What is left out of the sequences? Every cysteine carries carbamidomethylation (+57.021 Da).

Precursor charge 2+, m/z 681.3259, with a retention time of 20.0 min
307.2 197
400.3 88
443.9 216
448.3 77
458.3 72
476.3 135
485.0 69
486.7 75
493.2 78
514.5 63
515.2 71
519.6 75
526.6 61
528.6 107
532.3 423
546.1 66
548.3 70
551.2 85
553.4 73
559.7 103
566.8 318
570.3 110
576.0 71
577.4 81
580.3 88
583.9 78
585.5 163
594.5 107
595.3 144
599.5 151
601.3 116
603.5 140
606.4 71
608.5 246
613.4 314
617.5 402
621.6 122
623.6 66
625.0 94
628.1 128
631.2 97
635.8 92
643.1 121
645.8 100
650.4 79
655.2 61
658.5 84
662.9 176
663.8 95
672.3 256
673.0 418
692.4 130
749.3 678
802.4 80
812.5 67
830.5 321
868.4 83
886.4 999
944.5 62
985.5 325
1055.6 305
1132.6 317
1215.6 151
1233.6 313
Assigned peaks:
307.2  y2
532.3  y4
692.4  y5
749.3  y6
886.4  y7
443.9  y7++
985.5  y8
493.2  y8++
1132.6  y9
566.8  y9++
1233.6  y10
617.5  y10++
476.3  b4
613.4  b5
830.5  b7
1055.6  b9
1215.6  b10
515.2  y4-NH3
868.4  y7-H2O
458.3  b4-H2O
595.3  b5-H2O
812.5  b7-H2O
448.3  a4
802.4  a7
608.5  b10++ or y10-H2O++
672.3  prec-H2O++
Leading candidate: KTFVHGCPQCK
Confidence: 99%
Modifications: only the fixed ones
Chemical formula: C58H92N18O16S2
Error: -0.6 ppm
Cleavages seen: 9 of 10
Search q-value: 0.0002
Observed mass: 1360.637 Da
Residues the ladder does not order: P8-Q9

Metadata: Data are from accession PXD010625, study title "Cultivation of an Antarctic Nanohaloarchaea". Conditions of this sample: run type: fraction series; organism: Candidatus Nanohaloarchaeum antarcticus with Halorubrum lacusprofundi (enrichment co-culture); material: cells (whole cell protein extract); extract: SDS-PAGE gel slice, in-gel trypsin digest; fraction: gel slice 95-175 kDa. The peptides come from proteins digested with trypsin. The instrument used was Orbitrap Fusion Lumos. Fragment masses are of low resolution, good to about 0.5 m/z.